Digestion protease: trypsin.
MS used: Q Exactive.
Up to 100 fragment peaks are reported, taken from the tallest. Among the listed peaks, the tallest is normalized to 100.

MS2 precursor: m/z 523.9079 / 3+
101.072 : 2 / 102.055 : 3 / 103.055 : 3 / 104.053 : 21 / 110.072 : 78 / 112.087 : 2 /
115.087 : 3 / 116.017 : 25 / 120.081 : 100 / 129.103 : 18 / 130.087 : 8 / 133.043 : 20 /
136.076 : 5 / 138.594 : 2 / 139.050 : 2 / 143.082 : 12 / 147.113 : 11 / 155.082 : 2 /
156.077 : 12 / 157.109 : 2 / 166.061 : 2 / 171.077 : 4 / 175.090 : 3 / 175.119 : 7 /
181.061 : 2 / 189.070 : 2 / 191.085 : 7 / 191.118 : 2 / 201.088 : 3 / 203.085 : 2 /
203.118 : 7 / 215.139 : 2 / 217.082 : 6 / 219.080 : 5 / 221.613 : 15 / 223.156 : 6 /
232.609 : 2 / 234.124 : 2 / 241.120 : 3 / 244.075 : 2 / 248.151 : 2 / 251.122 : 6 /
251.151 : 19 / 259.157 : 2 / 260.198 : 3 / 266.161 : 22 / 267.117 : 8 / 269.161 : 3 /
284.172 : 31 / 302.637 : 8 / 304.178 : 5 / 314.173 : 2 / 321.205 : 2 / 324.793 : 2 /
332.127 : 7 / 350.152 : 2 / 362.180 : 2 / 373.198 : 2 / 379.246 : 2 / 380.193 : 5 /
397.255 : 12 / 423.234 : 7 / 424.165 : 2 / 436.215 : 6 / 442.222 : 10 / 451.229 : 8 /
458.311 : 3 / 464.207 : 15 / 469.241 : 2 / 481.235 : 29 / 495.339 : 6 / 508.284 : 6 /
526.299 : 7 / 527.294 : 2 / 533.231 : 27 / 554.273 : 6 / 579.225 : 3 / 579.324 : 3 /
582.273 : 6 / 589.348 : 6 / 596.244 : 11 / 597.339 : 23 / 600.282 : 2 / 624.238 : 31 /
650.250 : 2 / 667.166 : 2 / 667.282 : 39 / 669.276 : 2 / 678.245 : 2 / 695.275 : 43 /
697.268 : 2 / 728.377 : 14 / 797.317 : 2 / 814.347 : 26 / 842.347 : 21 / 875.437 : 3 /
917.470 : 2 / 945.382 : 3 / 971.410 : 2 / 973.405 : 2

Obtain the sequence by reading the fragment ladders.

The precursor ion at m/z 523.9079 carries charge 3+, so its neutral mass is 1568.702 Da.

y ions: C-terminus first, starting mass water plus a proton (19.018):
y1 147.113: +128.095 = K
y2 284.172: +137.059 = H
y3 397.255: +113.083 = L/I
y4 526.299: +129.044 = E
y5 597.339: +71.040 = A
y6 728.377: +131.038 = M
y7 875.437: +147.060 = F
The last y ion falls 694.27 short of MH+, which corresponds to a stretch of undetermined residues

We read the b series from the N-terminus, starting from a proton (1.007):
b2 304.178: +303.171 = a mass that would fit F + R
b3 464.207: +160.029 = C(+57.02)
b4 624.238: +160.031 = C(+57.02)
b5 695.275: +71.037 = A
b6 842.347: +147.072 = F

Result: <gap 303.171>C(+57.02)C(+57.02)AFMAELHK, incomplete where a mass is shown. I and L are not distinguished.

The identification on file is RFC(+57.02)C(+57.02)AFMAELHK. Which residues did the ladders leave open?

The gap of 303.171 is RF, calculated 303.170.
The whole peptide comes to 1568.705 Da, against 1568.702 measured.

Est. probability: 99%
Peak assignments:
102.055,Imm-E
104.053,Imm-M
110.072,Imm-H
112.087,Imm-R-NH3
120.081,Imm-F
129.103,y1-H2O
130.087,y1-NH3
133.043,Imm-C(cam)
147.113,y1
175.090,int MA-CO
201.088,int AE
203.085,int MA
223.156,int LH-CO
232.609,b3^2
251.151,int LH
266.161,y2-H2O
284.172,y2
304.178,b2
314.173,int AEL
332.127,int MAE
350.152,int AFM
362.180,int ELH-H2O
379.246,y3-H2O
380.193,int ELH
397.255,y3
436.215,a3
451.229,int AELH
464.207,b3
508.284,y4-H2O
526.299,y4
579.324,y5-H2O
596.244,a4
597.339,y5
624.238,b4
667.282,a5
678.245,b5-NH3
695.275,b5
728.377,y6
814.347,a6
842.347,b6
875.437,y7